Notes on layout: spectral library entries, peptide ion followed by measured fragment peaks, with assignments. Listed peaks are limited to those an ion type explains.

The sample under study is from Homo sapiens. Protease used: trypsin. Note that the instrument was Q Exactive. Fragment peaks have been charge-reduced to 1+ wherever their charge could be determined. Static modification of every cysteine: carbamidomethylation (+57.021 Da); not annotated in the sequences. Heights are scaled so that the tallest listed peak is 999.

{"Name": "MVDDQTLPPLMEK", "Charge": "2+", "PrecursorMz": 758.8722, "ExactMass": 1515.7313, "mz": [101.071,104.053,129.102,130.086,147.112,183.148,203.120,211.143,215.102,215.138,231.060,231.115,244.092,258.143,276.155,308.195,327.128,330.128,345.138,346.142,359.117,407.194,439.235,458.184,460.166,461.167,471.225,520.280,568.277,617.330,690.276,696.372,714.381,827.466,928.511,1039.542,1056.571,1171.592,1286.624], "intensity": [15,103,24,14,34,14,384,26,12,13,28,98,24,30,24,60,24,20,12,52,38,61,76,12,36,39,13,17,87,123,14,81,999,103,74,32,17,22,68], "ion": ["immonium Q","immonium M","y1-H2O","y1-NH3","y1","int(LP-CO)","a2","int(LP)","int(VD)","int(TL)","int(DD)","b2","int(DQ)","y2-H2O","y2","int(LPP)","int(DQT-H2O)","int(VDD)","int(DQT)","b3","int(DDQ)","y3","int(PPLM)","int(VDDQ)","int(DDQT)","b4","int(PLME)","y4","int(PPLME)","y5","b6","y6-H2O","y6","y7","y8","y9-NH3","y9","y10","y11"]}
Probability correct: 99%